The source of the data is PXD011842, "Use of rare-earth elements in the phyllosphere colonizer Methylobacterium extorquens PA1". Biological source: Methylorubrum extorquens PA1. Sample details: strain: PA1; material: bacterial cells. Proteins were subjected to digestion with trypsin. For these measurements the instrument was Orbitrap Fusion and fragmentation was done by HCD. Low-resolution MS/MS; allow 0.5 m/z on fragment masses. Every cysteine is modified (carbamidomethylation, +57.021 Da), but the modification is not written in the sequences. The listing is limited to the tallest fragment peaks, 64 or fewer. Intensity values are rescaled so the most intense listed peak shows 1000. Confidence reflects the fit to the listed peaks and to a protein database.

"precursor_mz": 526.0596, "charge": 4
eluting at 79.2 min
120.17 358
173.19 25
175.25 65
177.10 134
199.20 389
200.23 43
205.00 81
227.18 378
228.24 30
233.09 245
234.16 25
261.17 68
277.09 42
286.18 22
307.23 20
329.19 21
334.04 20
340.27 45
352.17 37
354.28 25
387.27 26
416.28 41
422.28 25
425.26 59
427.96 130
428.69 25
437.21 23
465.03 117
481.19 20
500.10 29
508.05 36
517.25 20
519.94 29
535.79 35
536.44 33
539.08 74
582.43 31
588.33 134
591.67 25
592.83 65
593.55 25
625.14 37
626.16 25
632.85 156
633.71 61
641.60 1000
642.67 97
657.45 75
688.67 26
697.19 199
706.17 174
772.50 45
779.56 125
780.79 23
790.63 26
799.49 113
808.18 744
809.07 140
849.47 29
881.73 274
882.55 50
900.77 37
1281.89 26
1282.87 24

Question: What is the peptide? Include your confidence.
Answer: ILLFGFEPNGLKDQLLKR
ID confidence: 99%
Alternatives: -

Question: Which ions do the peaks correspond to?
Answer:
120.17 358 [immonium F]
173.19 25 [?]
175.25 65 [y1]
177.10 134 [?]
199.20 389 [a2]
200.23 43 [?]
205.00 81 [?]
227.18 378 [b2]
228.24 30 [?]
233.09 245 [?]
234.16 25 [?]
261.17 68 [?]
277.09 42 [?]
286.18 22 [y2-NH3]
307.23 20 [?]
329.19 21 [y5 2+]
334.04 20 [?]
340.27 45 [b3]
352.17 37 [?]
354.28 25 [?]
387.27 26 [?]
416.28 41 [y3]
422.28 25 [?]
425.26 59 [?]
427.96 130 [y11 3+]
428.69 25 [?]
437.21 23 [?]
465.03 117 [y12-H2O 3+]
481.19 20 [?]
500.10 29 [?]
508.05 36 [?]
517.25 20 [?]
519.94 29 [?]
535.79 35 [?]
536.44 33 [?]
539.08 74 [?]
582.43 31 [?]
588.33 134 [y15 3+]
591.67 25 [?]
592.83 65 [?]
593.55 25 [?]
625.14 37 [?]
626.16 25 [?]
632.85 156 [y11-NH3 2+ or y11-H2O 2+]
633.71 61 [?]
641.60 1000 [y11 2+]
642.67 97 [?]
657.45 75 [y5]
688.67 26 [?]
697.19 199 [y12-H2O 2+]
706.17 174 [y12 2+]
772.50 45 [y6]
779.56 125 [y13 2+]
780.79 23 [?]
790.63 26 [?]
799.49 113 [?]
808.18 744 [y14 2+]
809.07 140 [?]
849.47 29 [?]
881.73 274 [y15 2+]
882.55 50 [?]
900.77 37 [?]
1281.89 26 [y11]
1282.87 24 [y11 M+1]

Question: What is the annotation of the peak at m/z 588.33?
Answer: mz=588.33; ion=y15 3+; description=the last 15 residues (FGFEPNGLKDQLLKR), charge 3+

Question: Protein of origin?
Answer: Formylmethanofuran--tetrahydromethanopterin formyltransferase (ffsA, A0ABF7PFI7), residues 77 to 94.

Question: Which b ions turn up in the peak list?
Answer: b2 and b3.

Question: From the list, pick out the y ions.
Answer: y1, y3, y5, y6, y11, y12, y13, y14 and y15.